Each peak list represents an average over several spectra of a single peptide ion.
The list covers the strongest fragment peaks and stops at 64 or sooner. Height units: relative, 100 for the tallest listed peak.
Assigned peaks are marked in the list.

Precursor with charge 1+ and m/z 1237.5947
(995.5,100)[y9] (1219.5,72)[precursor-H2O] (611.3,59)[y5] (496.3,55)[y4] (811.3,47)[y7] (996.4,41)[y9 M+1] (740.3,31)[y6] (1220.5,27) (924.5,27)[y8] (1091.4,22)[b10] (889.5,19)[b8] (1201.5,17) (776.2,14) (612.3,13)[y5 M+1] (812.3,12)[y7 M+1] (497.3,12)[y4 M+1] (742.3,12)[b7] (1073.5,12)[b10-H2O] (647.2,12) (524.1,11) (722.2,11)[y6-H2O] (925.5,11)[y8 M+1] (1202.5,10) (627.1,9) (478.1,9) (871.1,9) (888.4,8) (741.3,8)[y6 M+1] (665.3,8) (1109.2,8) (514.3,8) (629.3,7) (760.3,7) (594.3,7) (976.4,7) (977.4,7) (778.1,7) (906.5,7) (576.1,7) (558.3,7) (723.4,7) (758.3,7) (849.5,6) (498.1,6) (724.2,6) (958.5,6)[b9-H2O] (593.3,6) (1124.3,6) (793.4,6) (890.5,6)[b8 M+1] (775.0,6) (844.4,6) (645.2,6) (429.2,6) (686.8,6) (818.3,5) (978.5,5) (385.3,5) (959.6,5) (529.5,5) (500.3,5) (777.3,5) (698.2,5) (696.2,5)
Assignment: IEALAEDFSDK (0.99)
Matched intensity: 63%
Organism: Escherichia coli
Residues whose order the peaks leave open: I1-E2, S9-D10

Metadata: The sample is from Escherichia coli. Method used for fragmentation: CID. MS2 resolution: low (0.5 m/z tolerance).